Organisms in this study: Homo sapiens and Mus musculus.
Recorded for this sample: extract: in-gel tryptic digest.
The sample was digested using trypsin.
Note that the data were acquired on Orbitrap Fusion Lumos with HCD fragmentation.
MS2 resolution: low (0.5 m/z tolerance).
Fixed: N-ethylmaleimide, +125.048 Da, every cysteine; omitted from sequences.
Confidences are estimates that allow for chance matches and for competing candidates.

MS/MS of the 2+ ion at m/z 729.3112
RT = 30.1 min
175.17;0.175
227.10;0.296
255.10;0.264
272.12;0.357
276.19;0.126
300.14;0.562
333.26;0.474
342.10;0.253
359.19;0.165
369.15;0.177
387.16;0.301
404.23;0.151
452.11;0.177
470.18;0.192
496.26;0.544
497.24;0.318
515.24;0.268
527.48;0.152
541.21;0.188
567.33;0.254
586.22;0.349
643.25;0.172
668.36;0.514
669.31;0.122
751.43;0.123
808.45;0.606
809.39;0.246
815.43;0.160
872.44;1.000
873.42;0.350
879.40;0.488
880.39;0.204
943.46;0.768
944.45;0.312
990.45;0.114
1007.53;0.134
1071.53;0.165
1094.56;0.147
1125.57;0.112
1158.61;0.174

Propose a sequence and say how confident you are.
CASQAGM(+15.99)TAYGTR
Certainty: 0.99

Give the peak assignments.
175.17	y(1)+
272.12	a(2)+
276.19	y(2)+
300.14	b(2)+
333.26	y(3)+
359.19	a(3)+
369.15	b(3)-H2O+
387.16	b(3)+
496.26	y(4)+
515.24	b(4)+
527.48	y(10)-H2O++
567.33	y(5)+
586.22	b(5)+
643.25	b(6)+
668.36	y(6)+
669.31	y(6)+ iso1
815.43	y(7)+
872.44	y(8)+
873.42	y(8)+ iso1
943.46	y(9)+
944.45	y(9)+ iso1
1071.53	y(10)+
1125.57	b(10)+
1158.61	y(11)+

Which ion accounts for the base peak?
Assignment for m/z 872.44: y(8)+, i.e. the last 8 residues (GMTAYGTR), charge 1+.